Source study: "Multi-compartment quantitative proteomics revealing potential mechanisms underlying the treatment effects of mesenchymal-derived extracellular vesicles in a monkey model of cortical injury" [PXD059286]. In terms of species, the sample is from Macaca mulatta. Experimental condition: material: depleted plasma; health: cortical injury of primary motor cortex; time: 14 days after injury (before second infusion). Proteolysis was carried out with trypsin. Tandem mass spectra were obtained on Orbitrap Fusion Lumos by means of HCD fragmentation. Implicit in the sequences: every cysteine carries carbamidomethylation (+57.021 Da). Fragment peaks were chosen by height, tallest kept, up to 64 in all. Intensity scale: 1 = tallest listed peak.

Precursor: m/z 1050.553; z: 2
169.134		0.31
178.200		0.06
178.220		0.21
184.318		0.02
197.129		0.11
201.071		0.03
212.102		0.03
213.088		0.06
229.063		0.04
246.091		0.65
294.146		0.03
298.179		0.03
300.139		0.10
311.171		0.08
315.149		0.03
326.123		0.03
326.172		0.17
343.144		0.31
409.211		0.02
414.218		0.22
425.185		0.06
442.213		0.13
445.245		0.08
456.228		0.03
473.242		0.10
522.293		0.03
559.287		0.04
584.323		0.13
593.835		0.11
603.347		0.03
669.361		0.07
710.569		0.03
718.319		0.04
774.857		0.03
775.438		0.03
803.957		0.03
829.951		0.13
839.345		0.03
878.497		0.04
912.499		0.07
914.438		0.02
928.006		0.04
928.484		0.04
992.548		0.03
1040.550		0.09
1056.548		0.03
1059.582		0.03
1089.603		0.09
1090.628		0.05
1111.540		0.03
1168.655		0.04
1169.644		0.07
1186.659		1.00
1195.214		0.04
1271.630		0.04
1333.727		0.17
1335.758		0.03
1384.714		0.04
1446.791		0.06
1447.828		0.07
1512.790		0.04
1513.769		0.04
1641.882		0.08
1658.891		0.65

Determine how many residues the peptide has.
Peptide length = 18 residues.

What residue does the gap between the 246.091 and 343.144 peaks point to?
Delta = 97.053; match: proline (P) (residue mass 97.053).

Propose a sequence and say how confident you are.
* MNPVPDLFPPNFKSQLQK: confident, 99%

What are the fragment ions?
1186.659 -> y10, 1658.891 -> y14, 246.091 -> b2, 343.144 -> b3, 169.134 -> int(PV-CO), 414.218 -> a4, 326.172 -> int(PDL), 1333.727 -> y11, 829.951 -> y14++, 442.213 -> b4, 584.323 -> int(PPNFK), 593.835 -> y10++, 197.129 -> int(PV), 473.242 -> int(PDLF), 1089.603 -> y9, 1641.882 -> y14-NH3, 311.171 -> int(NPV), 1169.644 -> y10-NH3, 669.361 -> int(PVPDLF), 213.088 -> int(PD), 1446.791 -> y12, 425.185 -> b4-NH3, 1168.655 -> y10-H2O, 928.006 -> y16++, 229.063 -> b2-NH3, 878.497 -> y7, 212.102 -> int(NP), 992.548 -> y8, 522.293 -> int(PVPDL), 603.347 -> y5, 315.149 -> a3, 326.123 -> b3-NH3, 456.228 -> int(FPPN), 914.438 -> b8, 409.211 -> int(PVPD)